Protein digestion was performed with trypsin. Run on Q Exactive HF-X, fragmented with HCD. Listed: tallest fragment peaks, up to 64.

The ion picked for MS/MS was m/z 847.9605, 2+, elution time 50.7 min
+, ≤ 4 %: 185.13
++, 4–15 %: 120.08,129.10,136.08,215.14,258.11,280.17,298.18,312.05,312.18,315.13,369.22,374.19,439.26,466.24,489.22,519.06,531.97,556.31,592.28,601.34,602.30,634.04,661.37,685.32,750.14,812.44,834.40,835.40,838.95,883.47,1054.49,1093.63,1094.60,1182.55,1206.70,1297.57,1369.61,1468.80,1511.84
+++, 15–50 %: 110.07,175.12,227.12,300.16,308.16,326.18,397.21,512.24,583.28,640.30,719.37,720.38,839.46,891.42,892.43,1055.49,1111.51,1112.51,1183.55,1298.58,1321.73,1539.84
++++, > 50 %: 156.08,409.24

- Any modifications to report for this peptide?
  No, there is none to report.

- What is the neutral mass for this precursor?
  The m/z less the proton mass (1.00728), all multiplied by 2, is 1693.906 Da.

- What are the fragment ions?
  110.07 is Imm-H | 120.08 is Imm-F | 156.08 is y1+ | 215.14 is a2+ | 227.12 is y2+ | 326.18 is b3-H2O+ | 374.19 is y3+ | 439.26 is internal PILD | 489.22 is y4+ | 601.34 is b5+ | 602.30 is y5+ | 661.37 is b12++ | 812.44 is y7+ | 838.95 is precursor-H2O++ | 839.46 is precursor-H2O++ 13C | 883.47 is b8+ | 1093.63 is b10+ | 1206.70 is b11+ | 1321.73 is b12+ | 1468.80 is b13+ | 1511.84 is a14+ | 1539.84 is b14+

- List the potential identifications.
  ELTTRPNAPILDFAH
ID confidence: 99%

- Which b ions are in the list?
  b5, b8, b10, b11, b12, b13 and b14.

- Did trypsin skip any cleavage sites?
  None present.

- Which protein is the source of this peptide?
  Pyruvate formate-lyase-activating enzyme (pflA, A0A1D2L398, Brochothrix thermosphacta), residues 147 to 161.